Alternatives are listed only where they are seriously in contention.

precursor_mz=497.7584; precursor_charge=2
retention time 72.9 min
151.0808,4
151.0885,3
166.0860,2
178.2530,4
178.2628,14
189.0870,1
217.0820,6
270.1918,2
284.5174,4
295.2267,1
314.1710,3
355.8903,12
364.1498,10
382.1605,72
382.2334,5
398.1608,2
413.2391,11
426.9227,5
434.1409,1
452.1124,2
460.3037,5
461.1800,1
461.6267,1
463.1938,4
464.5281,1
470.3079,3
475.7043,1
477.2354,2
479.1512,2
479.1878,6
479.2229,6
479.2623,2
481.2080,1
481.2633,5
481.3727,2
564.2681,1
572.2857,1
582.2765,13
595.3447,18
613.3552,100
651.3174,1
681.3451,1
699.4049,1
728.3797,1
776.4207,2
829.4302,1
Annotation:
ion	m/z
y1	166.0860
y3	382.1605
y5	582.2765
y6	681.3451
b3	314.1710
b4	413.2391
b6	613.3552
b7	728.3797
b8	829.4302
y3-H2O	364.1498
y4-H2O	477.2354
y5-H2O	564.2681
y7-H2O	776.4207
b6-H2O	595.3447
int DT-CO	189.0870
int DT	217.0820
Peptide matches:
1) AEIVSIDTF	almost certain, 99%
Elemental formula: C45H71N9O16; Calculated mass: 993.5019 Da; Precursor error: +0.4 ppm; Protein match: KICSTOR complex protein kaptin (KPTN, Q9Y664); Location: 78-86; Species: Homo sapiens; Observed mass: 993.502 Da

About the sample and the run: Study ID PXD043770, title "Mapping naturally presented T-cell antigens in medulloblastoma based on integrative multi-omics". Sample source (organism): Homo sapiens. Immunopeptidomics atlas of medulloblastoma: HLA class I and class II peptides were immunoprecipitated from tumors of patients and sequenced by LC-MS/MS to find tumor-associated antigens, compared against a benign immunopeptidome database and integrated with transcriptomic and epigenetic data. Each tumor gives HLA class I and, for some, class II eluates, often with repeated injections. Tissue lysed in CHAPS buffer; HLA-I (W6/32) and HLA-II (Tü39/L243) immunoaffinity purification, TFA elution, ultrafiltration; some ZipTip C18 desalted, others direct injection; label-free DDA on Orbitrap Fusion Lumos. Experimental condition: material: brain tumor tissue; clinical group: medulloblastoma; extract: HLA class I immunoprecipitation (W6/32). The samples were not digested with a protease. Tandem mass spectra were obtained on Orbitrap Fusion Lumos by means of CID fragmentation.